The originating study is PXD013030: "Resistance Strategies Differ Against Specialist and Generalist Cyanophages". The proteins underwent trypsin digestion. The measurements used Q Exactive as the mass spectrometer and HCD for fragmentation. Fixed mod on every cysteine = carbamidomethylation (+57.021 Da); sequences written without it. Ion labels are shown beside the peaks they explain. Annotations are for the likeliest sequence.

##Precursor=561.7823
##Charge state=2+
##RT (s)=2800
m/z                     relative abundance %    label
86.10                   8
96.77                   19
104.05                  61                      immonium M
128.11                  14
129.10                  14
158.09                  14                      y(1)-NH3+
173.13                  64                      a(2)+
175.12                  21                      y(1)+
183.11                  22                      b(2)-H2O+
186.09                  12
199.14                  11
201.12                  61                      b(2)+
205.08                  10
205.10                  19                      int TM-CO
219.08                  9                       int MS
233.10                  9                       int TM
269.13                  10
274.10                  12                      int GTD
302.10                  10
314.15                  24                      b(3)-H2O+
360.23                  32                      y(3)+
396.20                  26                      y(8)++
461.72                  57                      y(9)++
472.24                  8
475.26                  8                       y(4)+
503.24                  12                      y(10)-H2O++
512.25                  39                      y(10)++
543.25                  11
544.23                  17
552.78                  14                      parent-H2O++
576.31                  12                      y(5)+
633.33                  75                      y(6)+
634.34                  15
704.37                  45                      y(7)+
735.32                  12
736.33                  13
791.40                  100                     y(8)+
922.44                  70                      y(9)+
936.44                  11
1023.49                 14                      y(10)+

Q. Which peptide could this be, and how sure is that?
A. VTMSAGTDGKR
Est. probability: 99%
Lower-ranked matches: none close

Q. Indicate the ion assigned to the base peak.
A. Peak at m/z 791.40, assigned y(8)+: the last 8 residues (SAGTDGKR), charge 1+.

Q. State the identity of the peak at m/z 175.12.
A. m/z 175.12 is identified as y(1)+, representing the last residue (R), charge 1+.